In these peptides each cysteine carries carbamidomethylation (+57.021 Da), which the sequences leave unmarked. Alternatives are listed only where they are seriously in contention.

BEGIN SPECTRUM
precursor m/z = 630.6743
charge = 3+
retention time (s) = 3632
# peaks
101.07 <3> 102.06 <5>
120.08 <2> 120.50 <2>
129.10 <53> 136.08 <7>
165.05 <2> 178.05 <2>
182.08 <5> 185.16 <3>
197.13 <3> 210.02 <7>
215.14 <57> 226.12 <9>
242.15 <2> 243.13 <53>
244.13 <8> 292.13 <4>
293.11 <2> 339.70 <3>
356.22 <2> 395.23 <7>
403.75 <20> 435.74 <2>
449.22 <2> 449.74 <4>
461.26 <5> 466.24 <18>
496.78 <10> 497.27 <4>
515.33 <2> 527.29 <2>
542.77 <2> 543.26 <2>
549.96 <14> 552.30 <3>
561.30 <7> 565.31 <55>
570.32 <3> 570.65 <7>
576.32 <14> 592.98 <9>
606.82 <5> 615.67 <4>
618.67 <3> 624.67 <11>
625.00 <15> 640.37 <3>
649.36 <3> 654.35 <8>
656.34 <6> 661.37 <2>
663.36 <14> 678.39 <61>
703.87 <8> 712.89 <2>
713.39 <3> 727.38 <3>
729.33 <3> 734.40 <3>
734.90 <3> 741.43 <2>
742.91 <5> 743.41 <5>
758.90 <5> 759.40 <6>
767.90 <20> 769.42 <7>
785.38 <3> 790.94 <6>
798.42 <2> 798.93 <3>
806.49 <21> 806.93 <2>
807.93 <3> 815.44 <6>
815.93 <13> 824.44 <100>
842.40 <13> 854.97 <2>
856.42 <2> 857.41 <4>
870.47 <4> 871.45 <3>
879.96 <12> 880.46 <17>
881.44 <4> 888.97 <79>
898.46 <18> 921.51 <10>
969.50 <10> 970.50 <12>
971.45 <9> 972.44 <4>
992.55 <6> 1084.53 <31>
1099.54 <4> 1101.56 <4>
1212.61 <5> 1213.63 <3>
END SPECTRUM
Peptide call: IELQREEADKLVRQY
Est. probability: 99%
Theoretical neutral mass: 1889.0007 Da
Intensity explained: 78%
Bond coverage: 14 of 14
Taxon: Homo sapiens
Fragment ions: 101.07 [imm. Q], 102.06 [imm. E], 136.08 [imm. Y], 182.08 [y1], 215.14 [a2], 242.15 [internal LQ], 243.13 [b2], 292.13 [y2-H2O], 293.11 [y2-NH3], 339.70 [y5++], 356.22 [b3], 395.23 [y6-NH3++], 403.75 [y6++], 449.22 [y3-NH3], 449.74 [b7++], 461.26 [y7++], 466.24 [y3], 496.78 [y8++], 527.29 [internal ELQR], 542.77 [b9++], 543.26 [b9++ M+1], 549.96 [y13+++], 552.30 [y9-H2O++], 561.30 [y9++], 565.31 [y4], 592.98 [y14+++], 606.82 [b10++], 624.67 [precursor-H2O+++], 625.00 [precursor-NH3+++], 640.37 [b5], 654.35 [b11-H2O++], 661.37 [y5-NH3], 663.36 [b11++], 678.39 [y5], 703.87 [y11++], 712.89 [b12++], 713.39 [b12++ M+1], 741.43 [a6], 758.90 [y12-H2O++], 759.40 [y12-NH3++], 767.90 [y12++], 769.42 [b6], 790.94 [b13++], 806.49 [y6], 815.44 [y13-H2O++], 815.93 [y13-NH3++], 824.44 [y13++], 854.97 [b14++], 870.47 [a7], 879.96 [y14-H2O++], 880.46 [b7-H2O], 881.44 [b7-NH3], 888.97 [y14++], 898.46 [b7], 921.51 [y7], 969.50 [b8], 970.50 [b8 M+1], 992.55 [y8], 1084.53 [b9]

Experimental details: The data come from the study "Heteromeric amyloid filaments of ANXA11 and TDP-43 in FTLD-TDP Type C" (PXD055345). The specimen is from Homo sapiens. Sample details: material: prefrontal cortex, sarkosyl-insoluble filament extract; clinical group: FTLD-TDP type C; extract: sarkosyl-insoluble, chymotrypsin digest; fraction: 3. Proteolysis: chymotrypsin. The mass spectrometer used was Q Exactive Plus, with HCD as the fragmentation method.